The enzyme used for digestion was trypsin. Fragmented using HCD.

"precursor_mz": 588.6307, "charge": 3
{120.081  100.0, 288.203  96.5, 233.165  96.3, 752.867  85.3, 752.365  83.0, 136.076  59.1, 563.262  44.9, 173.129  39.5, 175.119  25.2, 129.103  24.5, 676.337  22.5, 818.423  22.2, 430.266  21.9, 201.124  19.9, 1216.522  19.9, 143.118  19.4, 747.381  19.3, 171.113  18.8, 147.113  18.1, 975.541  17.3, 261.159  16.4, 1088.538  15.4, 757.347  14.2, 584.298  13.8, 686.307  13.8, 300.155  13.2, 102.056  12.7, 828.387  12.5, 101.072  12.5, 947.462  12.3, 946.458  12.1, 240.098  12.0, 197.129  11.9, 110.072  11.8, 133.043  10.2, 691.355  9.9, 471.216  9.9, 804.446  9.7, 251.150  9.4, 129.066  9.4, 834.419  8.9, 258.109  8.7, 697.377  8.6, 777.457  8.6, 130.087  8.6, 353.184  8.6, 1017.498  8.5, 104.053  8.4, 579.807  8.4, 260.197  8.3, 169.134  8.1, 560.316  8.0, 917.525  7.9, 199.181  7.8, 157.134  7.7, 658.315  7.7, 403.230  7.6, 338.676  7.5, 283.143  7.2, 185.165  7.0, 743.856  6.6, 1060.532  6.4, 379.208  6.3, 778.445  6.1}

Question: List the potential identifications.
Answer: FIPRDSTEAAIC[Carbamidomethyl]DIR
Assignment confidence: 0.99

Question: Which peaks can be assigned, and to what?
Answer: F immonium 120.081 | y2 288.203 | a2 233.165 | y13^2+ 13C 752.867 | y13^2+ 752.365 | y4 563.262 | y1 175.119 | y7 818.423 | y6 747.381 | b2 261.159 | b10 1088.538 | internal PRDSTE 686.307 | E immonium 102.056 | y8 947.462 | b8 946.458 | C(cam) immonium 133.043 | b9 1017.498 | y3 403.230 | y5^2+ 338.676 | y13-NH3^2+ 743.856

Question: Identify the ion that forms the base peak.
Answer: It is F immonium at m/z 120.081: the immonium ion of phenylalanine.

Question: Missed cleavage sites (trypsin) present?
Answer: 1, on the C-terminal side of R4.

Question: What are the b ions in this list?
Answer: b2, b8, b9 and b10.